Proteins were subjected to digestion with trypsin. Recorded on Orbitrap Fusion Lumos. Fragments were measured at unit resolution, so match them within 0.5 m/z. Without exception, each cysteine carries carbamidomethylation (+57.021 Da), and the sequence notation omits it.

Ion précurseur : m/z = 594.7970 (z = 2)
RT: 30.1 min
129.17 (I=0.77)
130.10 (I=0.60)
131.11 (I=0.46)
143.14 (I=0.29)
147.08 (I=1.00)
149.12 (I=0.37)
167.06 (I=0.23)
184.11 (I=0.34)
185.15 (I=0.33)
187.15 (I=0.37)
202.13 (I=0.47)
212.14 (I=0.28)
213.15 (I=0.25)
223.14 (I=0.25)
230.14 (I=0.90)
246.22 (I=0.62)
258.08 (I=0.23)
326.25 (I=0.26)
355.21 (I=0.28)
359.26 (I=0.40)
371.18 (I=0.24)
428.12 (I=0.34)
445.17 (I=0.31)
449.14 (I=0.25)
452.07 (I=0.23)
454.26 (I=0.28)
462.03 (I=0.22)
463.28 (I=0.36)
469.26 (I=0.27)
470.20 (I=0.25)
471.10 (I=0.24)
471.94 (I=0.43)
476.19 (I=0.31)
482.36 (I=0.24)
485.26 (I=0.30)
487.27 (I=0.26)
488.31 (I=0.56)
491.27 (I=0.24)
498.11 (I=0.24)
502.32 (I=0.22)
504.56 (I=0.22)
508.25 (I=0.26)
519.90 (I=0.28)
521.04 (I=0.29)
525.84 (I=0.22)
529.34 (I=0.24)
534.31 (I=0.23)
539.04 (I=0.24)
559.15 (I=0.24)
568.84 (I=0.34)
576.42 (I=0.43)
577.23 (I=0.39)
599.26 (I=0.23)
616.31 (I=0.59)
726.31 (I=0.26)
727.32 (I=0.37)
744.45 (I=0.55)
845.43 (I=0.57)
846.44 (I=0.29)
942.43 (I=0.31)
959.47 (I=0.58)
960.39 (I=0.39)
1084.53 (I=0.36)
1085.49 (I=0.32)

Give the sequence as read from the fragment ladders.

Taking the precursor at m/z 594.7970 with its charge of 2+, we get a neutral mass of 1187.579 Da.

For the y series, read from the C-terminus and start from water plus a proton (19.018):
y1 147.08: +128.06 = K/Q
y2 246.22: +99.14 = V
y3 359.26: +113.04 = L/I
y4 488.31: +129.05 = E
y5 616.31: +128.00 = K/Q
y6 744.45: +128.14 = K/Q
y7 845.43: +100.98 = T
y8 959.47: +114.04 = N
Final y -> MH+: 229.12 = maybe D + N, or K/Q + T; order not shown

Starting from a proton (1.007), the b series reads from the N-terminus:
b2 230.14: +229.13 = maybe D + N, or K/Q + T; order not shown
b4 445.17: +215.03 = maybe K/Q + S, or N + T; order not shown

Putting the steps together: [229.13 Da]NT(K/Q)(K/Q)ELV(K/Q). This is not a full sequence. I and L are not distinguished.

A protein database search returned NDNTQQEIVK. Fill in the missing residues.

229.13: ND, 229.070 by calculation
The peptide's calculated mass is 1187.578 Da.

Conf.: 99%
Ions assigned: y1-H2O (129.17) | y1 (147.08) | a2 (202.13) | b2-H2O (212.14) | b2 (230.14) | y2 (246.22) | y3 (359.26) | b4-NH3 (428.12) | b4 (445.17) | y4 (488.31) | y5 (616.31) | y6 (744.45) | y7 (845.43) | y7 M+1 (846.44) | y8 (959.47) | y8 M+1 (960.39)